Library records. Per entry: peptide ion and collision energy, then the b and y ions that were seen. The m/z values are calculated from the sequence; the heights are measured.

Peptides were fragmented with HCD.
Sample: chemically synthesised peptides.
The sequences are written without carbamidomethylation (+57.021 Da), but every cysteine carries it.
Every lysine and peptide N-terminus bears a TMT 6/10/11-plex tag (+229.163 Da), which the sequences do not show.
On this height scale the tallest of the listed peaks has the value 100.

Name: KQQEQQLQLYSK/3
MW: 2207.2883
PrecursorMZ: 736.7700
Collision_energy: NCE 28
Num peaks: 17
376.276 16 y1
422.276 8 b3^2+
463.308 35 y2
486.798 17 b4^2+
550.827 23 b5^2+
614.856 62 b6^2+
626.371 53 y3
671.398 70 b7^2+
735.427 100 b8^2+
739.455 38 y4
791.969 46 b9^2+
867.514 27 y5
873.501 14 b10^2+
917.017 4 b11^2+
980.598 13 y6
1108.656 4 y7
1228.705 4 b6

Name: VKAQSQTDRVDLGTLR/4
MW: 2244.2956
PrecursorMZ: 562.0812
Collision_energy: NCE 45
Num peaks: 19
175.119 100 y1
288.203 13 y2
329.239 23 b1
343.752 21 b2^2+
379.270 20 b3^2+
389.251 6 y3
443.300 29 b4^2+
446.272 24 y4
465.280 18 y8^2+
486.816 20 b5^2+
491.624 4 b9^3+
550.845 15 b6^2+
559.356 82 y5
562.990 21 b11^3+
658.882 20 b8^2+
674.383 23 y6
680.863 4 y12^2+
773.452 16 y7
780.410 3 y14^2+

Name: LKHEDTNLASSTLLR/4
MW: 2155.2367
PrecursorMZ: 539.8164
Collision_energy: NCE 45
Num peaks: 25
175.119 42 y1
279.862 9 b3^3+
288.203 14 y2
322.876 10 b4^3+
343.254 11 b1
350.760 47 b2^2+
361.218 56 b5^3+
374.222 2 y7^2+
394.901 7 b6^3+
401.287 16 y3
419.289 67 b3^2+
432.915 7 b7^3+
470.610 2 b8^3+
483.810 27 b4^2+
502.335 18 y4
541.324 100 b5^2+
589.367 23 y5
591.848 18 b6^2+
648.869 68 b7^2+
676.399 68 y6
700.512 4 b2
705.411 3 b8^2+
747.436 32 y7
837.571 1 b3
860.520 4 y8

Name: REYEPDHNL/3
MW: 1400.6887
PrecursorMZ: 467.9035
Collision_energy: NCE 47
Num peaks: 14
132.102 5 y1
193.639 16 b1^2+
246.145 2 y2
258.161 32 b2^2+
339.692 18 b3^2+
383.204 2 y3
386.271 8 b1
404.214 69 b4^2+
452.740 38 b5^2+
510.253 100 b6^2+
515.314 5 b2
678.377 4 b3
807.420 11 b4
1019.500 5 b6

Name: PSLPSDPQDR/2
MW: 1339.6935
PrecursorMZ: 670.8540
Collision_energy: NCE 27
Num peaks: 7
175.119 11 y1
414.255 2 b2
515.257 100 y4
527.339 10 b3
814.369 3 y7
826.451 49 b6
1166.589 2 b9

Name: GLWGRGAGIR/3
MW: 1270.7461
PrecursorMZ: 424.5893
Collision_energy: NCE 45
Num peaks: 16
175.119 99 y1
287.192 100 b1
288.203 12 y2
315.196 2 y6^2+
343.706 3 y7^2+
345.224 19 y3
400.276 65 b2
416.262 12 y4
428.753 6 b6^2+
436.746 7 y8^2+
464.272 6 b7^2+
473.283 51 y5
492.782 9 b8^2+
493.288 6 y9^2+
586.355 15 b3
643.377 11 b4

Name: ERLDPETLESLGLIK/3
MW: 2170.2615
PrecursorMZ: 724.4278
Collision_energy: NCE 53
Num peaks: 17
258.161 31 b2^2+
314.703 3 b3^2+
359.213 13 b1
372.216 100 b4^2+
376.276 36 y1
420.742 3 b5^2+
485.264 9 b6^2+
489.360 14 y2
515.314 9 b2
535.788 4 b7^2+
592.330 1 b8^2+
602.444 3 y3
628.398 4 b3
656.851 2 b9^2+
659.465 6 y4
743.425 24 b4
969.520 2 b6

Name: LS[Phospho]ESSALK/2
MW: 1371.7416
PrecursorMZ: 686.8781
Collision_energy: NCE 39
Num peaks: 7
343.254 62 b1
376.276 100 y1
489.360 39 y2
510.253 2 b2
560.397 22 y3
734.461 28 y5
863.504 16 y6

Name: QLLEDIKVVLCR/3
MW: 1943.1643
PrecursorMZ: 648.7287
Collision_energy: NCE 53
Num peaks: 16
175.119 56 y1
335.150 13 y2
358.229 100 b1
448.234 10 y3
471.313 47 b2
547.302 11 y4
558.860 4 y7^2+
584.397 18 b3
646.370 7 y5
649.908 12 b7^2+
699.442 1 b8^2+
713.440 9 b4
828.466 36 b5
941.551 9 b6
1003.628 1 y6
1116.712 2 y7

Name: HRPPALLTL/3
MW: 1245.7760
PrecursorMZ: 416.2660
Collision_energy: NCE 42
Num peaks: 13
132.102 71 y1
233.150 25 y2
262.169 5 b2^2+
310.695 7 b3^2+
359.222 14 b4^2+
367.229 14 b1
394.740 100 b5^2+
451.282 73 b6^2+
507.824 10 b7^2+
523.330 20 b2
717.436 9 b4
788.473 23 b5
901.557 18 b6

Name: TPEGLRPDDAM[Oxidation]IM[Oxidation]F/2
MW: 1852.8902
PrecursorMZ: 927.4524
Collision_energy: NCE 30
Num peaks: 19
313.122 20 y2
331.218 89 b1
426.206 6 y3
428.271 3 b2
548.303 56 b8^2+
557.313 29 b3
605.817 100 b9^2+
641.335 7 b10^2+
714.853 22 b11^2+
727.419 5 b5
762.347 4 y13^2+
771.395 24 b12^2+
844.913 32 b13^2+
883.520 10 b6
1095.600 12 b8
1210.627 9 b9
1297.592 3 y11
1428.699 4 b11
1523.687 11 y13